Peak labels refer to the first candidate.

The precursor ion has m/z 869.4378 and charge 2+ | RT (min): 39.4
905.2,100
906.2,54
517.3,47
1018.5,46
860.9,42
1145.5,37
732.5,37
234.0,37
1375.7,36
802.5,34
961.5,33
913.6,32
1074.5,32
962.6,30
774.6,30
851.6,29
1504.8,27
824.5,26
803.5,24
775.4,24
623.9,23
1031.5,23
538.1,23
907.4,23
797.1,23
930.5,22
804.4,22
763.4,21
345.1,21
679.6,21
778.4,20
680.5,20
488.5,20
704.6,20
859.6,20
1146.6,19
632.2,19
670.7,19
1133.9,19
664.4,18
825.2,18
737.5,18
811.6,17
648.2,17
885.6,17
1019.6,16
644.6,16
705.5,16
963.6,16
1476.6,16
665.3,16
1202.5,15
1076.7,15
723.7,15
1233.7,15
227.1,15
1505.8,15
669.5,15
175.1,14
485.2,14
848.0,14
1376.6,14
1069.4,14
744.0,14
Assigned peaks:
1145.5  b10
234.0  y2
1375.7  b12
961.5  b8
1074.5  b9
1504.8  b13
623.9  b11++
345.1  y3-H2O
1146.6  b10 13C
664.4  y6
1076.7  y10
1505.8  b13 13C
1376.6  b12 13C
Assignment: RFQTEIGELATEESK
ID confidence: confident, 99%
Alternatives: none
Matched intensity: 21%
Cleavages seen: 7 of 14
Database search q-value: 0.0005
Precursor neutral mass: 1736.861 Da

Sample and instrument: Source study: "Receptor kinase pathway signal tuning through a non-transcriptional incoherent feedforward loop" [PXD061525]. Source species: Arabidopsis thaliana. The sample: treatment: CLE45 peptide; material: roots; dose: 20 nM; time: 3 h treatment; extract: anti-GFP immunoprecipitate, gel lane 15-250 kDa. The protease here was trypsin. The instrument used was Orbitrap Fusion. Fragments were measured at unit resolution, so match them within 0.5 m/z.